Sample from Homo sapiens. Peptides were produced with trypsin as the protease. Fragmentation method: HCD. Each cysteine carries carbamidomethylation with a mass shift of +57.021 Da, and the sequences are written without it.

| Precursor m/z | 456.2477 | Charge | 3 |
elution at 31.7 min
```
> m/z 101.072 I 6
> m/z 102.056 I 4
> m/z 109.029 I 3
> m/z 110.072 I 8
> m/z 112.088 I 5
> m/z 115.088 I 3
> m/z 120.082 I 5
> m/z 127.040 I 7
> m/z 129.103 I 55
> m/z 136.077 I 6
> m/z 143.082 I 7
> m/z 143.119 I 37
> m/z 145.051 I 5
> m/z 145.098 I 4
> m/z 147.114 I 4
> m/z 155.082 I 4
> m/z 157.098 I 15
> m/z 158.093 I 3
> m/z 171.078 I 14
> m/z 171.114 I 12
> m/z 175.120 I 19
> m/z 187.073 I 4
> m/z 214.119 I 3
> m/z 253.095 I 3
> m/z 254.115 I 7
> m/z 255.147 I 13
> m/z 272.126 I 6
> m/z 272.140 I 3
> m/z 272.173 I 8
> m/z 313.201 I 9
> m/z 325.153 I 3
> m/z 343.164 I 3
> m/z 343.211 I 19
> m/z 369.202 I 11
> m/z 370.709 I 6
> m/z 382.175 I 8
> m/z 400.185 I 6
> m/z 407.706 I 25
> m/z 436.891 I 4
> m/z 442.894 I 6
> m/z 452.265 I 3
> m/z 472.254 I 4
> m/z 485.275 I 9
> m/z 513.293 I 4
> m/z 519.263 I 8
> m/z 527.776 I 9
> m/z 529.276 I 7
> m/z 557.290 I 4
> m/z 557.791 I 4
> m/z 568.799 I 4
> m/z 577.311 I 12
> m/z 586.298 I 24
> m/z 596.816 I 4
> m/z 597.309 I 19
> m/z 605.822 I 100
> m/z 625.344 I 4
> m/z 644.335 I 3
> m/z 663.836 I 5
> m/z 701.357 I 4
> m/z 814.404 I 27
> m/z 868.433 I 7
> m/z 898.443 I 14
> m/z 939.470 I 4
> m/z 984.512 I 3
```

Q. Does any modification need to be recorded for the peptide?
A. Yes, the peptide bears carbamylation on the N-terminus.

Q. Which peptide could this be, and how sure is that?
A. [Carbamyl]-LGVRPSQGGEAPR 0.99

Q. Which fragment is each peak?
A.
* 101.072 = imm Q
* 102.056 = imm E
* 112.088 = imm R-NH3
* 129.103 = a1
* 157.098 = b1
* 158.093 = y1-NH3
* 175.120 = y1
* 187.073 = internal GE
* 214.119 = b2
* 255.147 = y2-NH3
* 272.173 = y2
* 313.201 = internal GVR
* 343.211 = y3
* 452.265 = b4-NH3
* 472.254 = y4
* 519.263 = y10-NH3++
* 527.776 = y10++
* 529.276 = y5
* 568.799 = y11-NH3++
* 577.311 = y11++
* 586.298 = y6
* 596.816 = b12++
* 597.309 = y12-NH3++
* 605.822 = y12++
* 898.443 = y9

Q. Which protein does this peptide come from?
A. Fibronectin (FN1, P02751), residues 1117 to 1129.

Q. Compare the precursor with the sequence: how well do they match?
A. Expected m/z 456.2444; deviation +7.3 ppm.

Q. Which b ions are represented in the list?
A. b1, b2 and b12.

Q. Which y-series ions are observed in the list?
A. y1, y2, y3, y4, y5, y6, y9, y10, y11 and y12.